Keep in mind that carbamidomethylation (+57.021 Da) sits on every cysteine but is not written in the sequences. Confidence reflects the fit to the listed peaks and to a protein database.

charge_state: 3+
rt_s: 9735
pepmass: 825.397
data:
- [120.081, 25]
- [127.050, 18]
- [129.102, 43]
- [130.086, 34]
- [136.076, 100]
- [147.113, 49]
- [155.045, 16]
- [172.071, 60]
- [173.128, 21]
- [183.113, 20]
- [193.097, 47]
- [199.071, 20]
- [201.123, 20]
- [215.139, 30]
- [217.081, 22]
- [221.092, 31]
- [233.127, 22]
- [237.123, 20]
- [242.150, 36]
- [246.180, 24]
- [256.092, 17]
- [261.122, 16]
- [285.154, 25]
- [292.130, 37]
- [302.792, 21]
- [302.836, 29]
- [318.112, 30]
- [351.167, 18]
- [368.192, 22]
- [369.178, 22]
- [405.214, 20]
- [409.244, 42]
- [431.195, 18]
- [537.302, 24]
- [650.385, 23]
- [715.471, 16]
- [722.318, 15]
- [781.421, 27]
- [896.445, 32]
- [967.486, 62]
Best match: GNLTYQLSEEGDTVADMLQYVK
Estimated confidence: 90%
Runners-up: n/a
Modified residues: none; Molecular formula: C107H168N26O39S; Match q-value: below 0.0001; Species: Proteus mirabilis; Neutral mass: 2473.169 Da; Residues whose order the peaks leave open: G1-N2, T4-V14
Explained peaks:
y1-H2O	129.102
y1-NH3	130.086
immonium Y	136.076
y1	147.113
b2-NH3	155.045
b2	172.071
internal LS-CO	173.128
internal LS-H2O	183.113
internal SE-H2O	199.071
internal LS	201.123
internal LT	215.139
internal SE	217.081
internal QL	242.150
y2	246.180
b3	285.154
internal YQ	292.130
internal ADM	318.112
b4-H2O	368.192
b4-NH3	369.178
internal YQL	405.214
y3	409.244
internal ADML	431.195
y4	537.302
y5	650.385
y6	781.421
y7	896.445
y8	967.486

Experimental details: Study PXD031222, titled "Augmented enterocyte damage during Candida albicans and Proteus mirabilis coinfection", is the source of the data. Species listed for the study: Candida albicans and Proteus mirabilis HI4320. Sample details: strain: HI4320; medium: KBM cell culture medium; treatment: none (unconditioned medium); time: 5 h. For digestion, trypsin was used. Data acquired on Q Exactive HF.